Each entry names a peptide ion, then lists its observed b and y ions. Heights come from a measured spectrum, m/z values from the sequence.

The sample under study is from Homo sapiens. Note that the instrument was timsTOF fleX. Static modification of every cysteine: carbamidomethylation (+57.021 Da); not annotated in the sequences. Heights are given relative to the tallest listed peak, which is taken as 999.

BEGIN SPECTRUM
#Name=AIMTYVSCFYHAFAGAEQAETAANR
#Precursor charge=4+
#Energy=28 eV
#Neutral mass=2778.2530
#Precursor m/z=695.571
m/z | intensità | assegnazione
:-: | :-: | :-:
360.199 | 179 | y_3
430.715 | 763 | y_8++
431.236 | 292 | y_4
532.284 | 755 | y_5
580.280 | 357 | b_5
661.326 | 512 | y_6
732.363 | 455 | y_7
860.387 | 999 | b_15++
926.411 | 366 | b_8
989.465 | 260 | y_9
1024.456 | 447 | b_18++
1100.497 | 715 | y_20++
END SPECTRUM

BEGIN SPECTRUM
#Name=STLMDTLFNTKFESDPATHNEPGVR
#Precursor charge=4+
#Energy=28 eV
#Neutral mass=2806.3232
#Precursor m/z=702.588
m/z | intensità | assegnazione
:-: | :-: | :-:
189.087 | 103 | b_2
302.171 | 369 | b_3
428.262 | 296 | y_4
433.212 | 209 | b_4
539.275 | 999 | y_10++
548.238 | 224 | b_5
557.304 | 42 | y_5
596.789 | 220 | y_11++
626.816 | 175 | b_11++
640.305 | 251 | y_12++
649.286 | 205 | b_6
671.347 | 118 | y_6
700.350 | 642 | b_12++
704.826 | 262 | y_13++
762.370 | 156 | b_7
778.360 | 277 | y_14++
808.387 | 334 | b_14++
808.406 | 201 | y_7
892.932 | 247 | y_16++
909.439 | 110 | b_8
949.946 | 99 | b_17++
980.491 | 311 | y_9
1023.482 | 175 | b_9
1023.487 | 190 | y_18++
1077.544 | 262 | y_10
1080.029 | 243 | y_19++
1124.529 | 342 | b_10
1130.553 | 152 | y_20++
1188.067 | 285 | y_21++
1279.603 | 95 | y_12
END SPECTRUM

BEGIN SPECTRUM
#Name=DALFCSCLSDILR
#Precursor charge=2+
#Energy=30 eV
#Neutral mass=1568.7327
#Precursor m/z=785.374
m/z | intensità | assegnazione
:-: | :-: | :-:
603.346 | 736 | y_5
854.317 | 999 | b_7
963.493 | 434 | y_8
967.401 | 552 | b_8
1123.523 | 447 | y_9
END SPECTRUM

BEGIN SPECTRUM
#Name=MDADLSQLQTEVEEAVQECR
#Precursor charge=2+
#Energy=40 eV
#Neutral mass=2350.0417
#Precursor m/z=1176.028
m/z | intensità | assegnazione
:-: | :-: | :-:
464.192 | 654 | y_3
592.251 | 555 | y_4
691.319 | 592 | y_5
761.313 | 111 | b_7
762.356 | 530 | y_6
874.398 | 296 | b_8
891.399 | 111 | y_7
1002.456 | 740 | b_9
1020.441 | 801 | y_8
1232.546 | 370 | b_11
1349.600 | 567 | y_11
1590.743 | 851 | y_13
1660.737 | 999 | b_15
END SPECTRUM

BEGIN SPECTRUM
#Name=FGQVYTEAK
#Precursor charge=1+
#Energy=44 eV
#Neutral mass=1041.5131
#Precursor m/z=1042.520
m/z | intensità | assegnazione
:-: | :-: | :-:
347.193 | 874 | y_3
595.287 | 785 | b_5
611.304 | 357 | y_5
710.372 | 999 | y_6
896.415 | 999 | b_8
END SPECTRUM

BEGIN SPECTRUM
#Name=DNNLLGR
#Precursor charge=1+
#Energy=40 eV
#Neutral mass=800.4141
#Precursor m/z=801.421
m/z | intensità | assegnazione
:-: | :-: | :-:
230.077 | 191 | b_2
457.204 | 351 | b_4
458.309 | 999 | y_4
570.288 | 381 | b_5
572.352 | 541 | y_5
686.394 | 404 | y_6
END SPECTRUM

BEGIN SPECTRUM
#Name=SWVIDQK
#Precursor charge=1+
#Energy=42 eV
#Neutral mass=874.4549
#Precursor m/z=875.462
m/z | intensità | assegnazione
:-: | :-: | :-:
274.119 | 515 | b_2
275.171 | 927 | y_2
373.187 | 711 | b_3
390.198 | 999 | y_3
486.271 | 773 | b_4
503.282 | 947 | y_4
601.298 | 844 | b_5
602.351 | 546 | y_5
729.357 | 371 | b_6
END SPECTRUM